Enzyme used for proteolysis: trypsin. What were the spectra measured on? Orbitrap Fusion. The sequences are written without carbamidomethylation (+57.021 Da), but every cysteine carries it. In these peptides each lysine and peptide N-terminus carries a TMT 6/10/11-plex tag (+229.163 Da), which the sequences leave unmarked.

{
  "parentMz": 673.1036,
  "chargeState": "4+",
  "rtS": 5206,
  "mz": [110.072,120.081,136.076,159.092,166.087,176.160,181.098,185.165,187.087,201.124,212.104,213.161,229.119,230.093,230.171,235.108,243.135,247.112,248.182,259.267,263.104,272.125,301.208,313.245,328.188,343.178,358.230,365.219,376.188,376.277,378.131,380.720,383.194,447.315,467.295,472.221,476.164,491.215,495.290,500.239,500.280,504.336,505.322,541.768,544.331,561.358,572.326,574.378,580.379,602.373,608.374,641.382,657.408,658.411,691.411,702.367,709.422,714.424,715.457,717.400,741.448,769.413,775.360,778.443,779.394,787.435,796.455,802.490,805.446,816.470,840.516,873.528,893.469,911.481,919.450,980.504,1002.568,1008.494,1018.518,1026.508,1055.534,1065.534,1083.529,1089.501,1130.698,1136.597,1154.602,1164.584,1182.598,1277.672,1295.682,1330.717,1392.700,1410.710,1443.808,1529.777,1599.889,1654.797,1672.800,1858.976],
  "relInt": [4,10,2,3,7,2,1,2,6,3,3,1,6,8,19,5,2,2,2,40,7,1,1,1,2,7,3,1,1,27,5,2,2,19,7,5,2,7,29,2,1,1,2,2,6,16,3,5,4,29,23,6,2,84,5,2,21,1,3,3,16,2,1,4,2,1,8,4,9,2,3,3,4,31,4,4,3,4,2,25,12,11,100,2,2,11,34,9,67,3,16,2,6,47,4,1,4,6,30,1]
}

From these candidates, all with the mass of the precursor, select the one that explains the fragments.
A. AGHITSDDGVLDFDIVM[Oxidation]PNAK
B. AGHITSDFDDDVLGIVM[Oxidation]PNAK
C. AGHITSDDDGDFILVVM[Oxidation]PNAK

Best fit: A
The matched b and y ions number 19 for A, 13 for B and 13 for C.

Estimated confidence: 99%
Fragment assignments:
376.277 y1 +K
447.315 y2 +A
561.358 y3 +N
658.411 y4 +P
805.446 y5 +M[Oxidation]
301.208 b1 +A
358.230 b2 +G
495.290 b3 +H
608.374 b4 +I
709.422 b5 +T
796.455 b6 +S
911.481 b7 +D
1026.508 b8 +D
1083.529 b9 +G
1182.598 b10 +V
1295.682 b11 +L
1410.710 b12 +D
779.394 b13^2+ +F
1672.800 b14 +D
544.331 y3-17
641.382 y4-17
741.448 y5-64
840.516 y6-64
1330.717 y10-64
1443.808 y11-64
1599.889 y13-64
691.411 b5-18
778.443 b6-18
893.469 b7-18
1008.494 b8-18
1164.584 b10-18
1277.672 b11-18
1392.700 b12-18
1654.797 b14-18
467.295 a3
580.379 a4
1055.534 a9
1154.602 a10
185.165 internal VL-28
201.124 internal LD-28
212.104 internal PN
213.161 internal VL
229.119 internal LD
235.108 internal DF-28
247.112 internal VM[Oxidation]
263.104 internal DF
272.125 internal DGV
328.188 internal VLD
376.188 internal LDF
378.131 internal DFD
491.215 internal LDFD
110.072 imm. H
120.081 imm. F
230.171 intact tag